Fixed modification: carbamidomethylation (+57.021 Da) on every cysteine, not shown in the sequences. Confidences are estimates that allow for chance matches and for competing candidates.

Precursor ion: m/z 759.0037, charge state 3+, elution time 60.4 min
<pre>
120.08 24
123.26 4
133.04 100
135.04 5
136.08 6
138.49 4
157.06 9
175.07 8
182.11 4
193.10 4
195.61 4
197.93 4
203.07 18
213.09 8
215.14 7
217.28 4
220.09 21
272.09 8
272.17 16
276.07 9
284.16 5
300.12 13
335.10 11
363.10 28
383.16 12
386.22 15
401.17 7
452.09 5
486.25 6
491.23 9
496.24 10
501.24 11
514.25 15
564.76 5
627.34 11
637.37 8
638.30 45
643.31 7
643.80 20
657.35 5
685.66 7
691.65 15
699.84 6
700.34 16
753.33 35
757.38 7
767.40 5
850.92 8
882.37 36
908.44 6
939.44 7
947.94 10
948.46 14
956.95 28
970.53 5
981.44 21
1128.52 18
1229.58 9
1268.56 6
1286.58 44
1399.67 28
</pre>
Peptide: SDCPDSTLLGTFVEN(+0.98)HDNPR
Confidence: confident
Alternative assignments: n/a
Mods: deamidation on N15; Bond coverage: 14 of 19; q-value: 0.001; Measured neutral mass: 2273.989 Da; Order not shown by the fragments: S1-D2, S6-L8, G10-T11, P19-R20
Explained peaks:
<pre>
120.08 24 [immonium F]
123.26 4 [unassigned]
133.04 100 [immonium C(cam)]
135.04 5 [unassigned]
136.08 6 [unassigned]
138.49 4 [unassigned]
157.06 9 [unassigned]
175.07 8 [a2+]
182.11 4 [unassigned]
193.10 4 [unassigned]
195.61 4 [unassigned]
197.93 4 [unassigned]
203.07 18 [b2+]
213.09 8 [internal PD]
215.14 7 [internal TL]
217.28 4 [unassigned]
220.09 21 [unassigned]
272.09 8 [unassigned]
272.17 16 [y2+]
276.07 9 [internal DC]
284.16 5 [unassigned]
300.12 13 [internal PDS]
335.10 11 [a3+]
363.10 28 [b3+]
383.16 12 [unassigned]
386.22 15 [y3+]
401.17 7 [internal PDST]
452.09 5 [unassigned]
486.25 6 [unassigned]
491.23 9 [y8++]
496.24 10 [unassigned]
501.24 11 [y4+]
514.25 15 [internal PDSTL]
564.76 5 [y9++]
627.34 11 [internal PDSTLL]
637.37 8 [unassigned]
638.30 45 [y5+]
643.31 7 [unassigned]
643.80 20 [y11++]
657.35 5 [unassigned]
685.66 7 [unassigned]
691.65 15 [y18+++]
699.84 6 [unassigned]
700.34 16 [y12++]
753.33 35 [y6+]
757.38 7 [unassigned]
767.40 5 [unassigned]
850.92 8 [y15++]
882.37 36 [y7+]
908.44 6 [y16++]
939.44 7 [unassigned]
947.94 10 [y17-H2O++]
948.46 14 [unassigned]
956.95 28 [y17++]
970.53 5 [unassigned]
981.44 21 [y8+]
1128.52 18 [y9+]
1229.58 9 [unassigned]
1268.56 6 [y11-H2O+]
1286.58 44 [y11+]
1399.67 28 [y12+]
</pre>

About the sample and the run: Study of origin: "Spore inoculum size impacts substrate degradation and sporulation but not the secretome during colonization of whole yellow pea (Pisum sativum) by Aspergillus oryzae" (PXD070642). Species listed for the study: Lathyrus oleraceus and Aspergillus oryzae RIB40. Sample details: material: aqueous extract of colonized pea; time: 7 days; medium: whole yellow pea (solid-state fermentation). Proteins were digested with trypsin. Acquired on Orbitrap Exploris 480.